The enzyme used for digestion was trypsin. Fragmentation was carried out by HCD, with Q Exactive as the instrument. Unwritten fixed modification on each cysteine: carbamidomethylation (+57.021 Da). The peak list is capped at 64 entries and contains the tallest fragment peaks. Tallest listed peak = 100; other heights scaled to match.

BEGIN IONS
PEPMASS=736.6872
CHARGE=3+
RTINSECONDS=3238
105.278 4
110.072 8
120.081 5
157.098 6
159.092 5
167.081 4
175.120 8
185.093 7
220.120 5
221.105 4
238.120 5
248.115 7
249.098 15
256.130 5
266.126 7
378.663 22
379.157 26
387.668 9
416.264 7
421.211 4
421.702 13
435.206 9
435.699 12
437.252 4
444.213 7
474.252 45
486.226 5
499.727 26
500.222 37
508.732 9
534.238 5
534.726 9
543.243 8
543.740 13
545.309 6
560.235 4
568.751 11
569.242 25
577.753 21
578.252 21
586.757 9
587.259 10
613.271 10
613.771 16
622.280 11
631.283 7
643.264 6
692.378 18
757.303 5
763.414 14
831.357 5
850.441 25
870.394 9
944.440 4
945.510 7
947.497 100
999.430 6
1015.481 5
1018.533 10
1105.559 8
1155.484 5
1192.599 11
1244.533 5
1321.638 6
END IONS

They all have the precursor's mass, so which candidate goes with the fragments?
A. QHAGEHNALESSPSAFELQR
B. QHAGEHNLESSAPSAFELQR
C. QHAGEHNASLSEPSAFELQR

Best fit: B
b and y ions matched to peaks: 11 for A, 17 for B and 11 for C.

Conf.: 0.99
Matched peaks: 110.072 is imm. H; 120.081 is imm. F; 157.098 is int(PS-CO); 167.081 is int(PS-H2O); 175.120 is y1; 185.093 is int(PS); 238.120 is int(SAP-H2O); 248.115 is b2-H2O; 249.098 is b2-NH3; 256.130 is int(SAP); 266.126 is b2; 378.663 is b7-H2O++; 379.157 is b7-NH3++; 387.668 is b7++; 416.264 is y3; 435.206 is b8-H2O++; 435.699 is b8-NH3++; 444.213 is b8++; 474.252 is y8++; 499.727 is b9-H2O++; 500.222 is b9-NH3++; 508.732 is b9++; 543.243 is b10-H2O++; 543.740 is b10-NH3++; 545.309 is y4; 586.757 is b11-H2O++; 587.259 is b11-NH3++; 622.280 is b12-H2O++; 631.283 is b12++; 643.264 is b6-NH3; 692.378 is y5; 757.303 is b7-NH3; 763.414 is y6; 850.441 is y7; 870.394 is b8-NH3; 944.440 is b18-H2O++; 947.497 is y8; 999.430 is b9-NH3; 1018.533 is y9; 1105.559 is y10; 1192.599 is y11; 1244.533 is b12-NH3; 1321.638 is y12